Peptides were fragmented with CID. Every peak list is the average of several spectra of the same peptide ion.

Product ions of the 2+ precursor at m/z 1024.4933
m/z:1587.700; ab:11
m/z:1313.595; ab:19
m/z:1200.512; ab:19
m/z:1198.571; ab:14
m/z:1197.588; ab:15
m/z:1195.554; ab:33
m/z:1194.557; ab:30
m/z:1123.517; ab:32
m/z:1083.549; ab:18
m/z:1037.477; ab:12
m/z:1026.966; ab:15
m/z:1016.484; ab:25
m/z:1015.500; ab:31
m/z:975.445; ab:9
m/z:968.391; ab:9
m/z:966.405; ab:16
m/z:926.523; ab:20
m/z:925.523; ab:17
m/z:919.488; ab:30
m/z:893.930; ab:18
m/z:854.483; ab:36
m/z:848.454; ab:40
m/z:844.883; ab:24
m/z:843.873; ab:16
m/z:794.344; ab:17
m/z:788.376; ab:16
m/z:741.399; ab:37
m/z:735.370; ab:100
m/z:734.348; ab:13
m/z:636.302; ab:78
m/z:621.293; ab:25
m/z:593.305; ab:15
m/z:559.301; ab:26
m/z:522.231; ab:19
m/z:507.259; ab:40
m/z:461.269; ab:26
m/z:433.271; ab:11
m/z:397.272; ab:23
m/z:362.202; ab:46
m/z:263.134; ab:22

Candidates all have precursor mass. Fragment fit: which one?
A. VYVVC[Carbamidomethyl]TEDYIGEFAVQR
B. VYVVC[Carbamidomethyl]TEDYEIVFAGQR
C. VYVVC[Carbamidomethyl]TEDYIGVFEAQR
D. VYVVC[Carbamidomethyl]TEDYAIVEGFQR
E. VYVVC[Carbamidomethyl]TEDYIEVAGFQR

The answer is VYVVC[Carbamidomethyl]TEDYAIVEGFQR, option D.

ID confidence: 0.99
Peak labels: 507.259 y4, 636.302 y5, 735.370 y6, 848.454 y7, 919.488 y8, 1197.588 y10, 1587.700 y13, 794.344 y13^2+, 843.873 y14^2+, 263.134 b2, 362.202 b3, 461.269 b4, 621.293 b5, 966.405 b8, 1200.512 b10, 1313.595 b11, 433.271 a4, 593.305 a5, 1015.500 precursor-H2O^2+, 522.231 int. YVVC[Carbamidomethyl]